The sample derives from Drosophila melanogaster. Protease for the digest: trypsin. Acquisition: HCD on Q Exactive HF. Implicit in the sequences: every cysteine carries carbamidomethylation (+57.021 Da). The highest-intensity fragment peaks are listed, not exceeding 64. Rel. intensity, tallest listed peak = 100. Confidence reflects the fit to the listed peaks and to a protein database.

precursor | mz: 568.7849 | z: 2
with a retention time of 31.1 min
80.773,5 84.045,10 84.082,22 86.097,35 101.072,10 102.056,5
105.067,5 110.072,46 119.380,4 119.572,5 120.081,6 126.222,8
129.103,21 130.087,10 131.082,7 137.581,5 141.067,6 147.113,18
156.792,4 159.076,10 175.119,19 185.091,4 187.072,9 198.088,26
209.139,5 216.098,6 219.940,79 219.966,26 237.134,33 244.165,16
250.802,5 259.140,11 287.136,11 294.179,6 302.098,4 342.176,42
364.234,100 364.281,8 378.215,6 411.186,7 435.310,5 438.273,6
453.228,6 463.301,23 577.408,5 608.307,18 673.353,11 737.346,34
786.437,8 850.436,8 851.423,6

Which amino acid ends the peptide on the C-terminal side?
The residue is lysine (K).

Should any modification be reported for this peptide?
Yes, it carries oxidation on M8.

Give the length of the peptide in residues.
It contains 12 residues.

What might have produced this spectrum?
GTGAIEAM[Oxidation]TAAK
Estimated probability: 99%
Lower-ranked matches: none found

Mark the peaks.
86.097	imm L/I
737.346	y7+
198.088	b3-H2O+
84.082	imm K-NH3
129.103	y1-H2O+
608.307	y6+
147.113	y1+
259.140	a4+
287.136	b4+
673.353	y7-CH4SO+
84.045	imm E-H2O
130.087	y1-NH3+
159.076	b2+
850.436	y8+
786.437	y8-CH4SO+
131.082	a2+
216.098	b3+
141.067	b2-H2O+
102.056	imm E

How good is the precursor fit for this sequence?
The m/z should be 568.7844 in theory, so the error is +0.8 ppm.